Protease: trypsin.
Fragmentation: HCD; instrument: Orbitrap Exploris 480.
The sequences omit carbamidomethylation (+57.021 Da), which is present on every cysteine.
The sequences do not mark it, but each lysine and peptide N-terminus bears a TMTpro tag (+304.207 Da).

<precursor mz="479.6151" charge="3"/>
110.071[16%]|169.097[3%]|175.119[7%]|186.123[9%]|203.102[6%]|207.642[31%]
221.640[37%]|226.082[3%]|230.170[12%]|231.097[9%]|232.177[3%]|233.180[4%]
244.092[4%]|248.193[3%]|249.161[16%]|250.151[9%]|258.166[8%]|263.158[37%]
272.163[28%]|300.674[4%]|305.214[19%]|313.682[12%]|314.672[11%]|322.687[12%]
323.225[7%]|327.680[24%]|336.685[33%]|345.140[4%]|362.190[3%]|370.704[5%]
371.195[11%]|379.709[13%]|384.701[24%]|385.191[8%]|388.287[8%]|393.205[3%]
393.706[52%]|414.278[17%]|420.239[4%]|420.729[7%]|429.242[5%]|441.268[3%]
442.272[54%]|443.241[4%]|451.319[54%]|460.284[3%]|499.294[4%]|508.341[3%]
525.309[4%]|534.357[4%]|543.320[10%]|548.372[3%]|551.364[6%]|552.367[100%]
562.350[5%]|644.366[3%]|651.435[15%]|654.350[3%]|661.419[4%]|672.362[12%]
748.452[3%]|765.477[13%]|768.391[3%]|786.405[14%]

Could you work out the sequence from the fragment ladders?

The precursor has m/z 479.6151 and charge 3+, which gives a neutral mass of 1435.823 Da.

Starting from water plus a proton (19.018), the y series reads from the C-terminus:
y1 451.319: +432.301 = K(+304.21)
y2 552.367: +101.048 = T
y3 651.435: +99.068 = V
y4 765.477: +114.042 = N
From the last y ion to the whole peptide (MH+): 671.35 = a gap of unknown composition

b series, read from the N-terminus, beginning at a proton (1.007):
b1 442.272: +441.265 = H with the terminal +304.21
b2 543.320: +101.048 = T
b3 672.362: +129.042 = E
b4 786.405: +114.043 = N
From the last b ion to the whole peptide (MH+, less water): 632.42 = a gap of unknown composition

The peptide in the match is HTENVTK, at 1435.828 Da by calculation.

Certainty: 99%
Ions assigned: y1 +K at 451.32, y2 +T at 552.37, y3 +V at 651.44, y4 +N at 765.48, b1 +H at 442.27, b1^2 at 221.64, b2 +T at 543.32, b2^2 at 272.16, b3 +E at 672.36, b3^2 at 336.69, b4 +N at 786.41, b4^2 at 393.71, b5^2 +V at 443.24, y2-H2O at 534.36, y4-NH3 at 748.45, b2-H2O at 525.31, b2-H2O^2 at 263.16, b3-H2O at 654.35, b3-H2O^2 at 327.68, b4-H2O at 768.39, b4-H2O^2 at 384.70, b4-NH3^2 at 385.19, a1 at 414.28, a3 at 644.37, internal TE-CO at 203.10, internal EN-H2O at 226.08, internal TE at 231.10, internal EN at 244.09, internal TEN at 345.14, immonium H at 110.07, tag ion at 305.21